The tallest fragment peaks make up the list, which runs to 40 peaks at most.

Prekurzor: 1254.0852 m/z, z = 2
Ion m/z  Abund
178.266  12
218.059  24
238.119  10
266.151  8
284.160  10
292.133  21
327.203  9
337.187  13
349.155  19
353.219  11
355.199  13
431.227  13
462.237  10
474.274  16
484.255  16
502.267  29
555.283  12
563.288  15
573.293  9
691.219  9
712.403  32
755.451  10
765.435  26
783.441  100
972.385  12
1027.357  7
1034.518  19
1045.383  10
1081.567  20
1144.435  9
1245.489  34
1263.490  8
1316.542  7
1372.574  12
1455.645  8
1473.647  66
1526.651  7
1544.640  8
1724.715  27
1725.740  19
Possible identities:
  APSVFPLAPC[+57.0215]C[+57.0215]GDTPSSTVTLGC[+57.0215]L (high)
Modifications: carbamidomethylation on C10, carbamidomethylation on C11 and carbamidomethylation on C23; Calculated monoisotopic mass: 2506.1542 Da; Precursor mass error: +0.6 ppm; Share of listed intensity explained: 73%; Backbone bonds with an ion: 9 of 23; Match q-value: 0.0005; Cleavage: one end was not made by the enzyme
Peak assignments: 783.441 b8; 1473.647 b14; 712.403 b7; 502.267 b5; 1724.715 y16; 765.435 b8-H2O; 218.059 internal C[+57.0215]G; 292.133 y2; 1034.518 y10; 349.155 y3; 484.255 b5-H2O; 474.274 a5; 563.288 y5; 431.227 internal PSVF; 355.199 b4; 337.187 b4-H2O; 284.160 internal PSV; 755.451 a8; 238.119 b3-H2O; 462.237 y4; 691.219 internal PC[+57.0215]C[+57.0215]GDT; 327.203 a4; 1455.645 b14-H2O; 266.151 internal PSV-H2O

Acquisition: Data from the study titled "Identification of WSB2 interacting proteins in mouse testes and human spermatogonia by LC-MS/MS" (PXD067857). Organisms in this study: Homo sapiens and Mus musculus. Anti-WSB2 or IgG immunoprecipitation with Protein A Dynabeads, SDS elution, SDS-PAGE, in-gel reduction, alkylation and trypsin digestion, C18 StageTip cleanup; Orbitrap Fusion Lumos HCD, label-free quantification. The sample: material: spermatogonia cell line lysate; treatment: anti-WSB2 pull-down. Digestion of the proteins employed trypsin. The mass spectrometer was Orbitrap Fusion Lumos. These are deconvoluted peaks, so an ion of higher charge, the precursor included, can appear at its 1+ m/z.